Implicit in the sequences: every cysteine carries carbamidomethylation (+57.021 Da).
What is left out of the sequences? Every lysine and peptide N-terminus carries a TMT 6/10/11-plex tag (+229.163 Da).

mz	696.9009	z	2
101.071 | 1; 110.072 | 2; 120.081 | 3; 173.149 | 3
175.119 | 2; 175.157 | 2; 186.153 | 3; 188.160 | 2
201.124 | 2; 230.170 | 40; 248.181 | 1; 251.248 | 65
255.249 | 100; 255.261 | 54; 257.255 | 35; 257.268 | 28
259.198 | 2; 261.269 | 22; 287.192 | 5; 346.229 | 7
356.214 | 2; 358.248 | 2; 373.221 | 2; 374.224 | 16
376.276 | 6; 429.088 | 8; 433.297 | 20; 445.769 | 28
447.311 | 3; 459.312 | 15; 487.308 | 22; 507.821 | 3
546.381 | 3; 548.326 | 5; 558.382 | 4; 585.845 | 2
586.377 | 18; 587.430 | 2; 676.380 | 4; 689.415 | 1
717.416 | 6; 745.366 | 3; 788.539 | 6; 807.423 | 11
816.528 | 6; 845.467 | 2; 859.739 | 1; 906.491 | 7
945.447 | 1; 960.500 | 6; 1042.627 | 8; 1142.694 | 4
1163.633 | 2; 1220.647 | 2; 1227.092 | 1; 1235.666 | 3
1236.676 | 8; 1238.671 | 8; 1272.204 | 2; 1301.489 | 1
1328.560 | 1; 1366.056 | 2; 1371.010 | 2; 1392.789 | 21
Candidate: GSIVMQN(deam)GK
Estimated confidence: 99%
Mods: deamidation on N7
Error: +1.7 ppm
Matched intensity: 33%
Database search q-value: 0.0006
Protein: NAD(P) transhydrogenase, mitochondrial (A0A3Q2D1J0)
Location: 426-434
Organism: Cyprinodon variegatus
Order not fixed by the main ion series: none
Assigned peaks:
101.071 → imm(Q)
230.170 → tag ion
259.198 → a1
287.192 → b1
346.229 → a2
356.214 → b2-H2O
374.224 → b2
376.276 → y1
433.297 → y2
459.312 → a3
487.308 → b3
548.326 → y3
558.382 → a4
586.377 → b4
676.380 → y4
717.416 → b5
807.423 → y5
845.467 → b6
906.491 → y6
960.500 → b7
1392.789 → precursor

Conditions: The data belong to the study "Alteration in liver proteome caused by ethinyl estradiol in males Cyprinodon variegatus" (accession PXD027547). Species: Cyprinodon variegatus. Sample conditions: run type: fraction series; material: liver; sex: male; TMT mix: 5 ethinyl estradiol 100 ng/L pools and 5 solvent control (DMSO) pools; time: 7 days exposure. The digestion used trypsin. The experiment used LTQ Orbitrap Elite as its mass spectrometer.